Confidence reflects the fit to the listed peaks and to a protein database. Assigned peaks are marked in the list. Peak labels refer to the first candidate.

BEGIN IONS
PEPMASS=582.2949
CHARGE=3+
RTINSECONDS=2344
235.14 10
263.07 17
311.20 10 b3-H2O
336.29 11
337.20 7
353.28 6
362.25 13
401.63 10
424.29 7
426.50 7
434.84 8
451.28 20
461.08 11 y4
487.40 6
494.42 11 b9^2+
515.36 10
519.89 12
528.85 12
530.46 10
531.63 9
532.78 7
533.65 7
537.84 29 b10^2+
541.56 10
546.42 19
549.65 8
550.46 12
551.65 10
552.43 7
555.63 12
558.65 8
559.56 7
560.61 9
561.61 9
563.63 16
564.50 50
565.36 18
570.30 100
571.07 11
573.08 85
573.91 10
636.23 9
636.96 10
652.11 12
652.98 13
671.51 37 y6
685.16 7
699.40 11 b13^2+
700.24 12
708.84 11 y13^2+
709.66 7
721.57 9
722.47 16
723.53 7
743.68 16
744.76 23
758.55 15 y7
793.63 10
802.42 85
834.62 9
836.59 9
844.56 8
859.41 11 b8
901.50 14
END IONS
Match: LKSDDDGQQSPILSNK
Probability: 99%
Mods: none | Chemical formula: C72H121N21O29 | Precursor mass error: -0.6 ppm | Explained intensity: 14% | Bond coverage: 6 of 15 | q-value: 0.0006 | Organism: Staphylococcus aureus | Neutral mass: 1743.863 Da | Order not shown by the fragments: L1-S3, D4-Q8, P11-I12, S14-K16

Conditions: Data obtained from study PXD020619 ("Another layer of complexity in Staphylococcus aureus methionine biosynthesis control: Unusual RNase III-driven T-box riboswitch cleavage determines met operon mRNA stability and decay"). The sample was taken from Staphylococcus aureus subsp. aureus str. Newman. The enzyme used for digestion was trypsin. How were the ions fragmented? By CID. Expect fragment mass errors of up to 0.5 m/z.